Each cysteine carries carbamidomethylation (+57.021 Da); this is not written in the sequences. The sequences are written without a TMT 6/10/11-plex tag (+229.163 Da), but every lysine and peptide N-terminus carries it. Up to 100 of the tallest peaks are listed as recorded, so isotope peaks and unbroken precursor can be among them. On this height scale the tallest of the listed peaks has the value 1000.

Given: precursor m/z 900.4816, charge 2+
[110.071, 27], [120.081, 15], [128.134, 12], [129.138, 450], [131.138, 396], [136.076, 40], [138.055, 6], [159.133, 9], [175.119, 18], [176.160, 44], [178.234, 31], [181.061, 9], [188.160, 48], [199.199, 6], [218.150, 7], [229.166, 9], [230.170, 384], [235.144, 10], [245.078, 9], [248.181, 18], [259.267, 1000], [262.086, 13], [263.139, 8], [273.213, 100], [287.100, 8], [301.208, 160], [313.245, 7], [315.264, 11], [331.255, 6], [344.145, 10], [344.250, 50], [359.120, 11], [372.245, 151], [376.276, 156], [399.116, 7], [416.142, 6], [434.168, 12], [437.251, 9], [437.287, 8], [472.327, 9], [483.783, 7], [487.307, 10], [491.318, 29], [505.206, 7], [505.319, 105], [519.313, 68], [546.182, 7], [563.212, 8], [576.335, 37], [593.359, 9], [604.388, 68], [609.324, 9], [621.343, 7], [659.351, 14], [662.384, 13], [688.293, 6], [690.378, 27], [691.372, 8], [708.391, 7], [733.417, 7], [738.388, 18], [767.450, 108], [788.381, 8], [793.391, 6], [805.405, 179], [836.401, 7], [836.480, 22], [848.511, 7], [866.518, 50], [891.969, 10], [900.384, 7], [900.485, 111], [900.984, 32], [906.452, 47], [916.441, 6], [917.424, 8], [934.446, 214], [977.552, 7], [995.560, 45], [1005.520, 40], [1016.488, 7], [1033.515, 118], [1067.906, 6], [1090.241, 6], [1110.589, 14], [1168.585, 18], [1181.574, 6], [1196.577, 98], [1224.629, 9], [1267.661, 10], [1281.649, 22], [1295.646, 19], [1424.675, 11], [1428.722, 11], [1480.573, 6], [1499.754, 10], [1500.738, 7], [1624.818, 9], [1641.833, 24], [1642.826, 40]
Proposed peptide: AAFGNDEVYVEK - 99%
Formula: C76[13C]8H128N16[15N]2O25 | Precursor mass error: -1.1 ppm | Bond coverage: 11 of 11 | From protein: Pyruvate carboxylase (pyc, Q9KWU4) | Residues: 195-206 | Protein's organism: Bacillus subtilis | Order not fixed by the main ion series: none
Peak labels:
- 120.081: imm. F
- 128.134: reporter ion
- 129.138: reporter ion
- 131.138: reporter ion
- 136.076: imm. Y
- 230.170: cleaved tag
- 235.144: internal-VY-CO
- 245.078: internal-DE
- 263.139: internal-VY
- 273.213: a1
- 287.100: internal-GND
- 301.208: b1
- 344.145: internal-DEV
- 344.250: a2
- 359.120: internal-NDE
- 372.245: b2
- 376.276: y1
- 416.142: internal-GNDE
- 434.168: internal-FGND
- 487.307: y2-H2O
- 491.318: a3
- 505.319: y2
- 519.313: b3
- 576.335: b4
- 604.388: y3
- 662.384: a5
- 690.378: b5
- 767.450: y4
- 788.381: b6-NH3
- 805.405: b6
- 848.511: y5-H2O
- 866.518: y5
- 891.969: prec-NH3^2
- 900.485: prec^2
- 900.984: prec^2 isotope
- 906.452: a7
- 916.441: b7-H2O
- 917.424: b7-NH3
- 934.446: b7
- 977.552: y6-H2O
- 995.560: y6
- 1005.520: a8
- 1016.488: b8-NH3
- 1033.515: b8
- 1110.589: y7
- 1168.585: a9
- 1196.577: b9
- 1224.629: y8
- 1267.661: a10
- 1281.649: y9
- 1295.646: b10
- 1428.722: y10
- 1499.754: y11

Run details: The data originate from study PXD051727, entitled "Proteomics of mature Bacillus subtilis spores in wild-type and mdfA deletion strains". The sample derives from Bacillus subtilis PY79. The sample: strain: PY79; material: mature spores; extract: high pH reversed-phase peptide fraction; fraction: 2. The digestion used trypsin. The peptides were measured on Orbitrap Fusion.